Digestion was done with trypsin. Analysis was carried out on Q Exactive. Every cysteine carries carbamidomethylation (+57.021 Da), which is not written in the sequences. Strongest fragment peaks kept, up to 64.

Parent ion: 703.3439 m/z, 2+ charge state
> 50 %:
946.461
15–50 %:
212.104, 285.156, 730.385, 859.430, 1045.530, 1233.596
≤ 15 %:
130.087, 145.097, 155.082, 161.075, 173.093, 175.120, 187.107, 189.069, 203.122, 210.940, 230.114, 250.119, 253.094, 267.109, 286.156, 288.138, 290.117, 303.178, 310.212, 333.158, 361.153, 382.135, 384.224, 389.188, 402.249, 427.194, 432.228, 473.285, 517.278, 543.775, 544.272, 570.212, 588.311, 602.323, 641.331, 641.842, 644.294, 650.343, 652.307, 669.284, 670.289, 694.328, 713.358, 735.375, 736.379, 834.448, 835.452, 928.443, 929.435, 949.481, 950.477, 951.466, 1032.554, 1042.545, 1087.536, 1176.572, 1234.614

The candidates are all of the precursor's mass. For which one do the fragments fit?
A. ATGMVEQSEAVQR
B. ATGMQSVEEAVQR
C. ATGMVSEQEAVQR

Candidate C, ATGMVSEQEAVQR.

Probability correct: 99%
Fragment annotation: 145.10 a2, 155.08 b2-H2O, 161.08 GM-CO internal, 173.09 b2, 175.12 y1, 187.11 VS internal, 189.07 GM internal, 212.10 b3-H2O, 230.11 b3, 288.14 GMV internal, 290.12 TGM internal, 303.18 y2, 333.16 a4, 361.15 b4, 389.19 TGMV internal, 402.25 y3, 473.29 y4, 602.32 y5, 713.36 y6-NH3, 730.39 y6, 859.43 y7, 928.44 y8-H2O, 929.44 y8-NH3, 946.46 y8, 1045.53 y9, 1176.57 y10, 1233.60 y11
Likely co-fragmented peptide: TSEHDVFAGPSTR [z=2] - 517.28 y5, 588.31 y6, 669.28 b6, 735.38 y7, 834.45 y8, 949.48 y9